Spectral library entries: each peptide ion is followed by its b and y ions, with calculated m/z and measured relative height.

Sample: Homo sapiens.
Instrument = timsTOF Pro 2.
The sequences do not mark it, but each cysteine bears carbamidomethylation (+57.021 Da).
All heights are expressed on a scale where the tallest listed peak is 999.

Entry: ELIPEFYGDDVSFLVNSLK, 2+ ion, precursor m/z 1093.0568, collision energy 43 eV
243.134 540 b2
356.218 999 b3
453.271 873 b4
461.272 351 y4
673.424 522 y6
907.525 81 y8
1121.620 720 y10
1293.668 468 y12
1456.732 414 y13

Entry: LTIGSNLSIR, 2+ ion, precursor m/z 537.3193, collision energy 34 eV
215.139 91 b2
288.203 111 y2
375.235 168 y3
385.245 130 b4
472.277 130 b5
488.319 56 y4
586.320 80 b6
602.362 117 y5
689.394 240 y6
746.416 999 y7
859.500 299 y8
960.547 132 y9

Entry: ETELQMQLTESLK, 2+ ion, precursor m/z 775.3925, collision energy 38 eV
360.140 649 b3
473.224 156 b4
476.271 999 y4
577.319 688 y5
690.403 636 y6
818.462 117 y7
949.502 506 y8
1077.561 285 y9

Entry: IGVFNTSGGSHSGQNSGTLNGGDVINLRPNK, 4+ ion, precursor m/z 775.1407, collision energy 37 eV
270.181 420 b3
358.208 344 y3
417.250 482 b4
477.298 475 y8^2
514.310 317 y4
529.257 889 b11^2
531.293 138 b5
534.812 393 y9^2
563.322 413 y10^2
572.773 551 b12^2
591.833 393 y11^2
601.283 427 b13^2
627.394 282 y5
632.340 255 b6
648.855 999 y12^2
705.397 434 y13^2
741.437 407 y6
765.850 489 b16^2
776.394 248 b8
784.431 365 y15^2
827.947 558 y16^2
844.885 379 b18^2
854.521 351 y7
901.427 76 b19^2
977.509 282 y19^2
1057.506 158 b11
1068.616 172 y9
1125.637 276 y10
1133.070 517 y22^2
1182.659 276 y11
1233.608 407 y25^2
1236.081 365 b26^2
1284.131 407 y26^2
1296.702 324 y12
1688.762 214 b18

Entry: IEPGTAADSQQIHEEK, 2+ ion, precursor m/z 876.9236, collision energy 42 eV
276.155 560 y2
542.257 299 y4
569.293 999 b6
755.357 390 b8
783.400 274 y6
911.458 140 y7
970.448 335 b10
998.490 268 y8
1098.506 134 b11
1113.517 116 y9
1184.554 280 y10
1255.591 402 y11
1348.649 189 b13
1477.692 140 b14
1510.713 457 y14

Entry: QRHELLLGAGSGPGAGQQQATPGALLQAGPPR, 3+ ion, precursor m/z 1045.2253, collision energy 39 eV
538.814 999 y11^2
879.456 560 b18^2
943.485 329 b19^2
979.568 604 y10
1029.527 812 b21^2
1030.038 856 y22^2
1075.601 680 b10
1076.621 209 y11
1122.578 823 y25^2
1179.120 472 y26^2
1319.196 527 b27^2

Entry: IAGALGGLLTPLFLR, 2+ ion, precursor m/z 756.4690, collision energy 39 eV
242.150 625 b3
288.203 251 y2
313.187 451 b4
426.271 374 b5
483.293 367 b6
645.408 516 y5
653.398 606 b8
746.456 960 y6
766.482 290 b9
859.540 999 y7
867.530 303 b10
972.624 638 y8
1029.646 129 y9
1086.667 284 y10
1199.751 129 y11
1270.788 142 y12
1327.810 58 y13
1398.847 135 y14